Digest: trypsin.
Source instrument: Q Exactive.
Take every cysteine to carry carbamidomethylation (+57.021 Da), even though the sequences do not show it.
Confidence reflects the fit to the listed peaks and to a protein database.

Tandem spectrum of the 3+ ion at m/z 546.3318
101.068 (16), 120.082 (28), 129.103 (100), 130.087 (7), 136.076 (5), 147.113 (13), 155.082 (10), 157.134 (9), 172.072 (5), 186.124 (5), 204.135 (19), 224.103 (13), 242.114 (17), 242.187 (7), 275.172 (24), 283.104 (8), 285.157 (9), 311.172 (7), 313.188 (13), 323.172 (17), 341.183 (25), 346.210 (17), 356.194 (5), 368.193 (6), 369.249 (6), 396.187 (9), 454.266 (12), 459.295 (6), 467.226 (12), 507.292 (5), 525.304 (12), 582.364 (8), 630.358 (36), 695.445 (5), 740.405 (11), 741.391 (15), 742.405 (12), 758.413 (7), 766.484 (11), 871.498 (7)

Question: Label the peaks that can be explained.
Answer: y1-H2O at 129.103, y7 at 630.358, internal-PGSV at 341.183, y3 at 275.172, y2 at 204.135, internal-PGS at 242.114, y4 at 346.210, y8-NH3 at 741.391, internal-ALQ at 313.188, internal-PGS-H2O at 224.103, y1 at 147.113, internal-PGSVI at 454.266, internal-PGSVIA at 525.304, b8 at 766.484, internal-GNL at 285.157, b6 at 582.364, y8 at 758.413, b2 at 242.187, y1-NH3 at 130.087, y9 at 871.498, y5 at 459.295, b7 at 695.445, y2-H2O at 186.124, internal-GNLA at 356.194

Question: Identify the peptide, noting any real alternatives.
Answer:
- LKPGSVIALQGNLAAGK	high

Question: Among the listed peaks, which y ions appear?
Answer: y1, y2, y3, y4, y5, y7, y8 and y9.

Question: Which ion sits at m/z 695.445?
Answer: Ion b7 is the peak at m/z 695.445: the first 7 residues (LKPGSVI), charge 1+.

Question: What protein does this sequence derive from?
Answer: tRNA threonylcarbamoyladenosine biosynthesis protein TsaE (tsaE, A0A0B7GSJ9, Treponema phagedenis), residues 22 to 38.